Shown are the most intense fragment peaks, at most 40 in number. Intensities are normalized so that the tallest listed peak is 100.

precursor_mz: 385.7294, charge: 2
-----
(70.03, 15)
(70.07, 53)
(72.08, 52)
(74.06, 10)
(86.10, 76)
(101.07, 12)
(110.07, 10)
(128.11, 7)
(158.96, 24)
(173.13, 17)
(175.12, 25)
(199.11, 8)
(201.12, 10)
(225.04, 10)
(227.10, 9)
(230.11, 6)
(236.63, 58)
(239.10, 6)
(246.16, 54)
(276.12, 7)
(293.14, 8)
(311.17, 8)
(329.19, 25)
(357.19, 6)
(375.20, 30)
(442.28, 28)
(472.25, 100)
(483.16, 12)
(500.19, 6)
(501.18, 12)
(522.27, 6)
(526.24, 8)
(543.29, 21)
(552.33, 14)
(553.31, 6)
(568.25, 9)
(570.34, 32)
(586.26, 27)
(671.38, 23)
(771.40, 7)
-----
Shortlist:
* VTQIGPR | 99%
Modifications: none | Calculated monoisotopic mass: 769.4446 Da | Intensity explained: 45% | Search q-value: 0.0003 | Species: Nitrososphaera viennensis | Measured neutral mass: 769.444 Da | Order not shown by the fragments: G5-P6
Fragment ions:
m/z 175.12: y1
m/z 329.19: y3
m/z 442.28: y4
m/z 570.34: y5
m/z 671.38: y6
m/z 201.12: b2
m/z 553.31: y5-NH3
m/z 311.17: b3-H2O
m/z 173.13: a2
m/z 230.11: int(TQ)
m/z 70.07: immonium P
m/z 72.08: immonium V
m/z 74.06: immonium T
m/z 86.10: immonium L/I
m/z 101.07: immonium Q

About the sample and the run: Taxon: Nitrososphaera viennensis EN76. Conditions of this sample: strain: EN76; material: membrane fraction; medium: freshwater medium with ammonium chloride and pyruvate; setting: continuous bioreactor culture; extract: n-dodecyl-beta-D-maltoside solubilised membrane proteins, gel bands. Enzyme: trypsin. Measured on Q Exactive HF. Processing: isotope clusters collapsed and converted to charge 1; other peaks left as measured.